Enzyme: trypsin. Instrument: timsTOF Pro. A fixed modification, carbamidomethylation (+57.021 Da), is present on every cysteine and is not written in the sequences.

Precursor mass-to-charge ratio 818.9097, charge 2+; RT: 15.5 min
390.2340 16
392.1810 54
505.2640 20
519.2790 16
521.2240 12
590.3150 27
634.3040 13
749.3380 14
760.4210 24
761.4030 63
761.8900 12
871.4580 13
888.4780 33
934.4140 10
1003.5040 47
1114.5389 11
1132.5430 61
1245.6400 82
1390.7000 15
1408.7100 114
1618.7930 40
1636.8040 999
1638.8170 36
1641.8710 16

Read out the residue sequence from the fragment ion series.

Precursor neutral mass is 1635.805 Da (m/z 818.9097, charge state 2+).

We read the y series from the C-terminus, starting from water plus a proton (19.018):
y(n) 390.2340: +371.2162 = a gap (residues unknown)
y(n) 519.2790: +129.0450 = E
y(n) 590.3150: +71.0360 = A
y(n) 760.4210: +170.1060 = a gap consistent with A + V, or G + L/I
y(n) 888.4780: +128.0570 = Q
y(n) 1003.5040: +115.0260 = D
y(n) 1132.5430: +129.0390 = E
y(n) 1245.6400: +113.0970 = L/I
y(n) 1408.7100: +163.0700 = Y
MH+ minus the last y ion: 228.10 = a gap consistent with D + L/I, or E + V, or M + P, or N + N

Here is the b series, read from the N-terminus and starting from a proton (1.007):
b(n) 392.1810: +391.1737 = a gap (residues unknown)
b(n) 505.2640: +113.0830 = L/I
b(n) 634.3040: +129.0400 = E
b(n) 749.3380: +115.0340 = D
b(n) 934.4140: +185.0760 = a gap consistent with A + N, or G + Q

b 934.4140 plus y 760.4210 differs from the neutral mass plus two protons by 57.02 = G
b 934.4140 plus y 590.3150 differs from the neutral mass plus two protons by 113.09 = L/I

So far the sequence reads [228.10]YLEDQGLAE[371.2162], with masses in place of the unread parts. L stands for leucine or isoleucine, which have the same mass.

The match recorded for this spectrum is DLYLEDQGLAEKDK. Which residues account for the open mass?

The gap of 228.10 is DL, calculated 228.111.
The gap of 371.2162 is KDK, calculated 371.217.
Peptide mass: 1635.799 Da (calculated).

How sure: 0.99
Matched peaks:
  390.2340 y3
  392.1810 b3
  505.2640 b4
  519.2790 y4
  521.2240 YLED internal
  590.3150 y5
  634.3040 b5
  749.3380 b6
  760.4210 y7
  761.4030 y13²⁺
  871.4580 y8-NH3
  888.4780 y8
  934.4140 b8
  1003.5040 y9
  1114.5389 y10-H2O
  1132.5430 y10
  1245.6400 y11
  1390.7000 y12-H2O
  1408.7100 y12
  1636.8040 precursor